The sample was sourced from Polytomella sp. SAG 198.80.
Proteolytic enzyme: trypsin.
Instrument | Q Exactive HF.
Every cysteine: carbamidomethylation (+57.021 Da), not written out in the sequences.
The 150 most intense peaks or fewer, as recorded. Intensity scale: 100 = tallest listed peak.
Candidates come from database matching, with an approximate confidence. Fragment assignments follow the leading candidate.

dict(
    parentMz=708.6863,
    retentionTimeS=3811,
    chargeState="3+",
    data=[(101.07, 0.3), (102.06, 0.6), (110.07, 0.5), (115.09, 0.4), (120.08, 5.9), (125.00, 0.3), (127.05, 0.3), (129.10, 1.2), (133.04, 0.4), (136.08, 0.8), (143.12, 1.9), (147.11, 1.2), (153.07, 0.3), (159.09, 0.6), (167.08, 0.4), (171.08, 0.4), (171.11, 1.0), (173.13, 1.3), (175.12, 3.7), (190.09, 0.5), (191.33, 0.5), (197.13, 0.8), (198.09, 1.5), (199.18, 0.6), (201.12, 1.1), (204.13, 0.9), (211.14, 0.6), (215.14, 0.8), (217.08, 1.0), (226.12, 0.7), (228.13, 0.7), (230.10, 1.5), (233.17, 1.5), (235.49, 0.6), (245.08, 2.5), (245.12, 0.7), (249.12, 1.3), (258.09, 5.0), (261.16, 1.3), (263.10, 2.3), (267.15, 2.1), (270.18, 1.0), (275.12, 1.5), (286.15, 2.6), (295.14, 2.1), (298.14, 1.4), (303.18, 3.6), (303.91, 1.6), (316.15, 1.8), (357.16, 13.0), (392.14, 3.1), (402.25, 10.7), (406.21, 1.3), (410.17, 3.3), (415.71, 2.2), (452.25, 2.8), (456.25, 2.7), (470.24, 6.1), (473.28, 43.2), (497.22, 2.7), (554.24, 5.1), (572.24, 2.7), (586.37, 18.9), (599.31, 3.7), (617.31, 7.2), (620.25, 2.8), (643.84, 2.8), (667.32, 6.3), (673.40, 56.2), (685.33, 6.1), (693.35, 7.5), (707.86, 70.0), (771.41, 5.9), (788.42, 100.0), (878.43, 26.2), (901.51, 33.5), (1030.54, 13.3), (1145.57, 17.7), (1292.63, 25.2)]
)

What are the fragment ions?
101.07  Imm-Q
102.06  Imm-E
120.08  Imm-F
127.05  b2-H2O
133.04  Imm-C(cam)
143.12  AV-CO internal
171.11  AV internal
173.13  SI-CO internal
175.12  y1
198.09  b3-H2O
201.12  SI internal
217.08  DE-CO internal
228.13  VQ internal
230.10  PC-CO internal
245.08  DE internal
258.09  PC internal
263.10  FD internal
286.15  y2-NH3
295.14  b4-H2O
298.14  LDS-H2O internal
303.18  y2
316.15  LDS internal
357.16  PCV internal
392.14  FDE internal
402.25  y3
410.17  FFD internal
456.25  y4-NH3
470.24  PCVL internal
473.28  y4
554.24  b6-H2O
572.24  b6
586.37  y5
617.31  PCVLF internal
667.32  b7-H2O
673.40  y6
685.33  b7
771.41  y7-NH3
788.42  y7
901.51  y8
1030.54  y9
1145.57  y10
1292.63  y11

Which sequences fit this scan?
GSAPCVLFFDELDSIAVQR, probability 99%